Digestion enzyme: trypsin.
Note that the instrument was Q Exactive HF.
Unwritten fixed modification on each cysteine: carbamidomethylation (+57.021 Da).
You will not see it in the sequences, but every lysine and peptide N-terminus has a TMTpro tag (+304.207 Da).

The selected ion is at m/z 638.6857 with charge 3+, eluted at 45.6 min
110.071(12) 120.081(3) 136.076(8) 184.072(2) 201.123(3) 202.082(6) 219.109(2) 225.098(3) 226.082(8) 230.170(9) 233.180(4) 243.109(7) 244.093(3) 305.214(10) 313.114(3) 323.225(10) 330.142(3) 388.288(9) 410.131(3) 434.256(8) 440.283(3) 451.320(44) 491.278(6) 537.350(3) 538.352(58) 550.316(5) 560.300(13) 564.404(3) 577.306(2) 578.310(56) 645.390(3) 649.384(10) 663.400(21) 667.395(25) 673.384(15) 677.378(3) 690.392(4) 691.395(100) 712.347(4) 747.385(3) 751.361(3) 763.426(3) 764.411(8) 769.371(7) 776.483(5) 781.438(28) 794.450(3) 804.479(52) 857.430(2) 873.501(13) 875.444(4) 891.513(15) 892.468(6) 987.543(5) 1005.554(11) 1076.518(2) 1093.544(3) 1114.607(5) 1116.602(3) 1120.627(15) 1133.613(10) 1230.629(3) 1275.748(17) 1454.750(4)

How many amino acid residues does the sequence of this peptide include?
It contains 12 residues.

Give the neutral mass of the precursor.
Using (m/z − 1.00728) × 3, the mass is 1913.035 Da.

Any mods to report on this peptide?
No, none to report.

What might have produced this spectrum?
EGSILSNQNESK, probability 99%

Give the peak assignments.
451.32 [y1 +K]; 538.35 [y2 +S]; 667.40 [y3 +E]; 781.44 [y4 +N]; 434.26 [b1 +E]; 491.28 [b2 +G]; 578.31 [b3 +S]; 691.40 [b4 +I]; 804.48 [b5 +L]; 891.51 [b6 +S]; 1005.55 [b7 +N]; 1133.61 [b8 +Q]; 649.38 [y3-18]; 763.43 [y4-18]; 764.41 [y4-17]; 892.47 [y5-17]; 1093.54 [y7-17]; 560.30 [b3-18]; 673.38 [b4-18]; 873.50 [b6-18]; 987.54 [b7-18]; 1230.63 [b9-17]; 550.32 [a3]; 663.40 [a4]; 776.48 [a5]; 184.07 [int. SN-18]; 201.12 [int. SI]; 202.08 [int. SN]; 226.08 [int. NE-18]; 243.11 [int. NQ]; 244.09 [int. NE]; 330.14 [int. SNQ]; 305.21 [cleaved tag]

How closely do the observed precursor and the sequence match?
theoretical_mz=638.6856; error=+0.1 ppm.

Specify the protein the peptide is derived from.
DNA fragmentation factor subunit alpha (Dffa, A0ABK0LL66), residues 202 to 213.

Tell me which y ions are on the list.
y1, y2, y3 and y4.